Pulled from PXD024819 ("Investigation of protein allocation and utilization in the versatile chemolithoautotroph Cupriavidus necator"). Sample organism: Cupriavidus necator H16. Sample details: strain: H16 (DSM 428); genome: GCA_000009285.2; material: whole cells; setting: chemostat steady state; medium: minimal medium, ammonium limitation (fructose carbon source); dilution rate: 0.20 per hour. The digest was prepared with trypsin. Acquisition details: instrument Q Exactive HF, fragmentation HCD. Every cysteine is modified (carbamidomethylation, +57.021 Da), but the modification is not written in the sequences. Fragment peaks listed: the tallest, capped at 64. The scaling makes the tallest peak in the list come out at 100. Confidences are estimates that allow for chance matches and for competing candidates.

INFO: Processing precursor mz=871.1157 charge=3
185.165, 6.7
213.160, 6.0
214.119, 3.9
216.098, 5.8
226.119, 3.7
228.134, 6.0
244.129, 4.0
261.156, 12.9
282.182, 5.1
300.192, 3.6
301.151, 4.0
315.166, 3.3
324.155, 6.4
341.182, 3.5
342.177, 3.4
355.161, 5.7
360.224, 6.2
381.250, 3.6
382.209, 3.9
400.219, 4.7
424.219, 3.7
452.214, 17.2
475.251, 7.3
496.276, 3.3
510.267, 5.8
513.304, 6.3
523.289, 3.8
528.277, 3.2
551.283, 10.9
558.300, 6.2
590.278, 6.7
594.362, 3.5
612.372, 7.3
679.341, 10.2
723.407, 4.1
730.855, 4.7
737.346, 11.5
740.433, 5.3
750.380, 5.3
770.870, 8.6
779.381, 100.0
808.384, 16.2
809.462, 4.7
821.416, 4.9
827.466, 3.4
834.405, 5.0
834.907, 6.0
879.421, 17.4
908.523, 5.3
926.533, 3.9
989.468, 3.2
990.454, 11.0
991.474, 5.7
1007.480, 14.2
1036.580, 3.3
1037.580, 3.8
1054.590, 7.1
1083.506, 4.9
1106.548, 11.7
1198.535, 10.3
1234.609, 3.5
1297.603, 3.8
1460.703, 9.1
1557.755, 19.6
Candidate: VLSVNVQSVQPPEQVQAAFDDVNK (65%) or VISVNVQSVQPPEQVQAAFDDVNK (35%)
I/L variants: identical fragment masses.
Fragment matches for the first candidate:
185.165 → a2
213.160 → b2
214.119 → int VN
216.098 → int QS
226.119 → int QP
228.134 → int VQ
244.129 → y2-NH3
261.156 → y2
282.182 → b3-H2O
300.192 → b3
301.151 → int SVN
315.166 → int VQS
324.155 → int PPE
342.177 → int NVQ
355.161 → int PEQ
360.224 → y3
381.250 → b4-H2O
400.219 → int SVNV
452.214 → int QPPE
475.251 → y4
496.276 → b5-NH3
513.304 → b5
551.283 → int PPEQV
590.278 → y5
594.362 → b6-H2O
612.372 → b6
679.341 → int PPEQVQ
723.407 → b7-NH3
730.855 → y13^2+
737.346 → y6
740.433 → b7
770.870 → y14-NH3^2+
779.381 → y14^2+
808.384 → y7
827.466 → b8
834.405 → y15-H2O^2+
834.907 → y15-H2O^2+ iso1
879.421 → y8
908.523 → b9-H2O
926.533 → b9
989.468 → y9-H2O
990.454 → y9-NH3
1007.480 → y9
1036.580 → b10-H2O
1037.580 → b10-H2O iso1
1054.590 → b10
1106.548 → y10
1234.609 → y11
1460.703 → y13
1557.755 → y14